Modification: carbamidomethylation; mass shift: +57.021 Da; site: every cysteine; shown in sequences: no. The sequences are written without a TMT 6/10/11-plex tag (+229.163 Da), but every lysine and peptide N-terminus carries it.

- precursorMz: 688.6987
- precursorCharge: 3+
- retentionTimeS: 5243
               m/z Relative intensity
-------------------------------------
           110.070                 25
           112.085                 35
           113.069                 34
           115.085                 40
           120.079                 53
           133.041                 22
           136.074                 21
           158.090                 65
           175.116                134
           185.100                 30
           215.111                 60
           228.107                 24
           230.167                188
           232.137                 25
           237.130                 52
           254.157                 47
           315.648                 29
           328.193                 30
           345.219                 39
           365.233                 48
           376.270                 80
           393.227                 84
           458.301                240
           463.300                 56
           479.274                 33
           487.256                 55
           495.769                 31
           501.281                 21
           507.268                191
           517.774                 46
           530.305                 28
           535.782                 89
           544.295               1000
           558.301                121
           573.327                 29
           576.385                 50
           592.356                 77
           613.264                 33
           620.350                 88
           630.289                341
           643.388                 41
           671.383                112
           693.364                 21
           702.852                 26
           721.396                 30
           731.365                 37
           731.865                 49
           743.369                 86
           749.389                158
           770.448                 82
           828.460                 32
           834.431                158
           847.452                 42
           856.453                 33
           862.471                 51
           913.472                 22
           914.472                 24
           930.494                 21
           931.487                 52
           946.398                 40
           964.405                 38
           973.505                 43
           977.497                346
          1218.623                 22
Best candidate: YNIELDPRFNDILGR
Probability: 99%
Mods: only the fixed ones | Chemical formula: C90[13C]4H147N24[15N]O27 | Theoretical neutral mass: 2063.1003 Da | Share of listed intensity explained: 74%
Explained peaks: 175.116 [y1], 232.137 [y2], 345.219 [y3], 458.301 [y4], 573.327 [y5], 834.431 [y7], 495.769 [y8^2], 544.295 [y9^2], 393.227 [b1], 507.268 [b2], 620.350 [b3], 749.389 [b4], 862.471 [b5], 977.497 [b6], 158.090 [y1-NH3], 215.111 [y2-NH3], 328.193 [y3-NH3], 973.505 [y8-NH3], 487.256 [y8-NH3^2], 535.782 [y9-NH3^2], 365.233 [a1], 479.274 [a2], 592.356 [a3], 721.396 [a4], 254.157 [int. PR], 630.289 [int. PRFND], 743.369 [int. PRFNDI], 112.085 [imm R-NH3], 120.079 [imm F], 136.074 [imm Y], 230.167 [intact tag]

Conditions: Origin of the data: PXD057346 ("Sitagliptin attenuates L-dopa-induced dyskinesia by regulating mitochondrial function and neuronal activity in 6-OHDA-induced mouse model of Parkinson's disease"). Organism of origin: Mus musculus. Digest: trypsin. Spectra were acquired by HCD fragmentation; the instrument was Orbitrap Exploris 240.